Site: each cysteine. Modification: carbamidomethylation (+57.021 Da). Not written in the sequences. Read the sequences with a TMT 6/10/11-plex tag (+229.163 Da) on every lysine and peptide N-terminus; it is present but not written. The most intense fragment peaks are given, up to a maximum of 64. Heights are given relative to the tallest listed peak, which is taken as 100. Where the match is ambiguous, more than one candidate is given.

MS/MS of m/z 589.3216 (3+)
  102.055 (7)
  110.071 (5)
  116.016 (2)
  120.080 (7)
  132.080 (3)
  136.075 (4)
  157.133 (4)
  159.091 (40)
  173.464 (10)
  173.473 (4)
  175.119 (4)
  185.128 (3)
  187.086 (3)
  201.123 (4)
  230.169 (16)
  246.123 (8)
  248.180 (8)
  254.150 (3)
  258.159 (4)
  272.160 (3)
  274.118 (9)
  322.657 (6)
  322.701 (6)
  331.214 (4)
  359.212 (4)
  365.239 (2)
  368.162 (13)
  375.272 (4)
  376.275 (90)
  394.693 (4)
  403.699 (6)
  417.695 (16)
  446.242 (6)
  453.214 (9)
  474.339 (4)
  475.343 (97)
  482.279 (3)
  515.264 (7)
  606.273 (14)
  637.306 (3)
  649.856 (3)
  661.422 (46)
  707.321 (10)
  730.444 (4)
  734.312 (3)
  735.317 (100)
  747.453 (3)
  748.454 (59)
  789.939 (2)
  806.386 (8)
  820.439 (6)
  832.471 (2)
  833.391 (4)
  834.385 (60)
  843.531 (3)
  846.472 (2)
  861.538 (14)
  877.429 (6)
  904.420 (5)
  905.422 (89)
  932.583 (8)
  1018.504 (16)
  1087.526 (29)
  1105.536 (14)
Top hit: ESCEVALSWVK
Chance of being right: 0.99
Monoisotopic mass: 1764.9486 Da | Precursor mass error: -3.2 ppm | Intensity explained: 83% | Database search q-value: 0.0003 | Precursor neutral mass: 1764.943 Da
Peak assignments:
735.317 b(4)+
475.343 y(2)+
376.275 y(1)+
905.422 b(6)+
834.385 b(5)+
748.454 y(4)+
661.422 y(3)+
159.091 immonium W
1087.526 b(8)-H2O+
1018.504 b(7)+
230.169 intact tag
861.538 y(5)+
606.273 b(3)+
1105.536 b(8)+
707.321 a(4)+
274.118 int SW
246.123 int SW-CO
806.386 a(5)+
932.583 y(6)+
102.055 immonium E
877.429 a(6)+
322.701 y(3)-NH3++
446.242 b(2)+
730.444 y(4)-H2O+
359.212 b(1)+
331.214 y(3)++
157.133 int AL-CO
201.123 int LS
254.150 int ALS-H2O
843.531 y(5)-H2O+
185.128 int AL
272.160 int ALS

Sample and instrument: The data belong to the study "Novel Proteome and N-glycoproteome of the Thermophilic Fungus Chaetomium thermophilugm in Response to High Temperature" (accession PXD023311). The sample comes from Thermochaetoides thermophila. Experimental condition: strain: CGMCC 3.17990; material: mycelium; medium: CCM medium; time: 3 days growth; temperature: 30, 50 and 55 °C mixed in one TMT set; fraction: 1. The digestion used trypsin. MS/MS on Q Exactive Plus, fragmentation by HCD.